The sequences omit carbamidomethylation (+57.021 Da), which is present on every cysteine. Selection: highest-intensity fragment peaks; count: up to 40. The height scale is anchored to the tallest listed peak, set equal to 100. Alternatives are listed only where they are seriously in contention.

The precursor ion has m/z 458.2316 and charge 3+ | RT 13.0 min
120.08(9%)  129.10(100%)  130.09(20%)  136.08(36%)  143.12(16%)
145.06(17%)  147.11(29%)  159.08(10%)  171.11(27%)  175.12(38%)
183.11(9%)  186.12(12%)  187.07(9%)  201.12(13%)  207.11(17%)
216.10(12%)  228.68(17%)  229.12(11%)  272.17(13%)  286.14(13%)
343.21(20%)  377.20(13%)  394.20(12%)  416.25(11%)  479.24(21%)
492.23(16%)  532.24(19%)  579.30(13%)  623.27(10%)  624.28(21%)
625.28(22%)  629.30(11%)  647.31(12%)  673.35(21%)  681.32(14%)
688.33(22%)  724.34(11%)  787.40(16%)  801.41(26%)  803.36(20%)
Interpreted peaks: 145.06: b2, 175.12: y1, 216.10: b3, 479.24: y8++, 492.23: b10++, 579.30: y10++
Candidates:
1. SGASIHDSIDSKR | 0.90
Formula: C55H93N19O22
Monoisotopic mass: 1371.6743 Da
Error: -0.9 ppm
Matched intensity: 15%
Bond coverage: 5 of 12
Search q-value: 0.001
Observed mass: 1371.673 Da

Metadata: Digestion: trypsin. The peptide ions were fragmented by HCD; the mass spectrometer was Q Exactive HF.